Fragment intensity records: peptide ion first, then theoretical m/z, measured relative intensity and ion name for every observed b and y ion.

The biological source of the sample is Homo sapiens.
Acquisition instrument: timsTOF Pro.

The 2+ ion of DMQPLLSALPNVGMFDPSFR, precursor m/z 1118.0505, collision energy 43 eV
• 375.133:100 <b(3)>
• 506.272:86 <y(4)>
• 585.270:65 <b(5)>
• 698.354:71 <b(6)>
• 768.367:74 <y(6)>
• 785.386:80 <b(7)>
• 856.423:49 <b(8)>
• 956.429:48 <y(8)>
• 969.507:23 <b(9)>
• 1266.594:34 <y(11)>
• 1450.715:97 <y(13)>

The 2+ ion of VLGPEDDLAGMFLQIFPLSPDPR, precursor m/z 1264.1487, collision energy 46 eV
• 484.251:93 <y(4)>
• 781.420:100 <y(7)>
• 839.415:38 <b(8)>
• 1041.573:88 <y(9)>
• 1245.582:100 <b(12)>
• 1358.666:87 <b(13)>

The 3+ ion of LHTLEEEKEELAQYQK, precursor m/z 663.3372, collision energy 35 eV
• 251.150:75 <b(2)>
• 297.666:70 <b(5)++>
• 438.235:92 <y(3)>
• 465.282:21 <b(4)>
• 555.277:87 <b(9)++>
• 566.293:59 <y(4)>
• 594.325:46 <b(5)>
• 619.799:100 <b(10)++>
• 637.330:29 <y(5)>
• 697.844:73 <y(11)++>
• 711.859:59 <b(12)++>
• 723.367:46 <b(6)>
• 750.414:72 <y(6)>
• 762.365:55 <y(12)++>
• 775.888:81 <b(13)++>
• 818.907:77 <y(13)++>
• 852.410:50 <b(7)>
• 869.431:84 <y(14)++>
• 879.457:54 <y(7)>
• 937.960:65 <y(15)++>
• 980.505:95 <b(8)>
• 1008.500:48 <y(8)>
• 1136.595:32 <y(9)>
• 1238.590:62 <b(10)>

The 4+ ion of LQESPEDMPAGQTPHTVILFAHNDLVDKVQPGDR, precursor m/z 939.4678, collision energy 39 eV
• 242.150:66 <b(2)>
• 371.193:50 <b(3)>
• 444.220:64 <y(4)>
• 572.279:40 <y(5)>
• 799.442:100 <y(7)>
• 855.932:66 <y(15)++>
• 930.387:45 <b(8)>
• 1013.537:36 <y(9)>
• 1329.193:56 <y(24)++>

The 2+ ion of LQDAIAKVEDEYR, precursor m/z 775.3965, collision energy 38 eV
• 338.182:100 <y(2)>
• 428.214:25 <b(4)>
• 467.225:23 <y(3)>
• 582.252:71 <y(4)>
• 612.335:62 <b(6)>
• 711.294:22 <y(5)>
• 740.430:42 <b(7)>
• 810.363:31 <y(6)>
• 938.458:44 <y(7)>
• 1009.495:43 <y(8)>
• 1083.568:45 <b(10)>
• 1122.579:29 <y(9)>
• 1308.643:65 <y(11)>